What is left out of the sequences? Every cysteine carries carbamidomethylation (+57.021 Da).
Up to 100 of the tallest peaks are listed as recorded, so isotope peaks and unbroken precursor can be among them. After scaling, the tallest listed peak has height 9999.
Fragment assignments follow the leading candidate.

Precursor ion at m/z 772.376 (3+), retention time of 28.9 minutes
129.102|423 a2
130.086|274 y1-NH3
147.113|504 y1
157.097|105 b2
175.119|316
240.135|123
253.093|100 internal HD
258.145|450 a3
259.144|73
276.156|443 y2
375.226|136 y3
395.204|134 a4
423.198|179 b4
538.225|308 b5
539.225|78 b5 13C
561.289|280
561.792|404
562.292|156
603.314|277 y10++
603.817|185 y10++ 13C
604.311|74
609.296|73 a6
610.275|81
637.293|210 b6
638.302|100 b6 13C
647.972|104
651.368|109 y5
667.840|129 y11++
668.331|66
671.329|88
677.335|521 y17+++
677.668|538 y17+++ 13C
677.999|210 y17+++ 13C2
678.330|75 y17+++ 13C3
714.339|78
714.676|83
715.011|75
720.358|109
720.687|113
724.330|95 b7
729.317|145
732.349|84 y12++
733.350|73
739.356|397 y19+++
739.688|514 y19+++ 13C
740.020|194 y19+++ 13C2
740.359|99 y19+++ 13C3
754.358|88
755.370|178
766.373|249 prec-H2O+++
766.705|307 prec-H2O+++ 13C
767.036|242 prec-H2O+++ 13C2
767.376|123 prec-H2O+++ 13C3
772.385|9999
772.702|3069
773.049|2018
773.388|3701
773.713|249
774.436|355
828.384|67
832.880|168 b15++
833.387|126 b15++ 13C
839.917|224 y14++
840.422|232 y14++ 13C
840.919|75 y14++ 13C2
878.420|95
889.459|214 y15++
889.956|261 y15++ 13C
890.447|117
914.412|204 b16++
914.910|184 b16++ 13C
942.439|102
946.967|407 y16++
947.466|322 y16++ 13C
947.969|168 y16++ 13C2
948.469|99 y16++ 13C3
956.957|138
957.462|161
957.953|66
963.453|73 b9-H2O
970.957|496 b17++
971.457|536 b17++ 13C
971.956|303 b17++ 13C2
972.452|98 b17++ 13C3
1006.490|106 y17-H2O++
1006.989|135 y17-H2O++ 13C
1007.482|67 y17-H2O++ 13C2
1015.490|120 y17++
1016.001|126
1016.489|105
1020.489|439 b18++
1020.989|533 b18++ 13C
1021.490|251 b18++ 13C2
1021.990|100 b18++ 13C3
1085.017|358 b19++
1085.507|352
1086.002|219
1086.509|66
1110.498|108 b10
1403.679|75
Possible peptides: {"VGEHDVSKEEGPERDYLVEK": "99%"}
Molecular formula: C99H155N27O37
Monoisotopic mass: 2314.1077 Da
Share of listed intensity explained: 37%
Cleavages seen: 15 of 19
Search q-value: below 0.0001
Protein match: Coagulation factor IX (f9b, A0A8P4GRJ5)
Location: 385-404
Organism: Dicentrarchus labrax
Neutral mass: 2314.106 Da
Order not fixed by the main ion series: G11-D15

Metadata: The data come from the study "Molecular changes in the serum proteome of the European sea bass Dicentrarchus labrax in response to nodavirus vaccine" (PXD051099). The sample is from Dicentrarchus labrax. Recorded for this sample: material: blood serum. Peptides were produced with trypsin as the protease. Acquisition instrument: Orbitrap Exploris 480.